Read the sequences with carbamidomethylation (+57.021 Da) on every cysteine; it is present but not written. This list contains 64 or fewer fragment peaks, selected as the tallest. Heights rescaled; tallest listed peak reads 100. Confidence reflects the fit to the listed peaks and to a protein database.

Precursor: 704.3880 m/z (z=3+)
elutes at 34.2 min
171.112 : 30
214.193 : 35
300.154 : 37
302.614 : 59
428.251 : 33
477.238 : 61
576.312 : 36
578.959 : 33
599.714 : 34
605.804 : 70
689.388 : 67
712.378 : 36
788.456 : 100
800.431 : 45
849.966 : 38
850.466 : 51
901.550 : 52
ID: DAKIDKSSVHEIVLVGGSTR
Probability: 90%
Chemical formula: C90H155N27O31; Calculated mass: 2110.1382 Da; Share of listed intensity explained: 56%; Cleavages seen: 6 of 19; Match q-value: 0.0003; Protein: Endoplasmic reticulum chaperone BIP (ASPBRDRAFT_54786, A0A1L9UND1); Residues: 321-340
Peak labels: b4 (428.251); y5 (477.238); y6 (576.312); b11(2+) (605.804); y7 (689.388); y14-NH3(2+) (712.378); y8 (788.456); y9 (901.550)

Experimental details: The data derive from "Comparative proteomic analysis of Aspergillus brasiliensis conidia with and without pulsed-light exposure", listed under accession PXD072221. Material from Aspergillus brasiliensis CBS 101740 was analysed. Recorded for this sample: strain: CBS 101740; material: conidia; treatment: untreated control; dose: 0 J/cm2. Cleavage enzyme: trypsin. The data come from Q Exactive HF.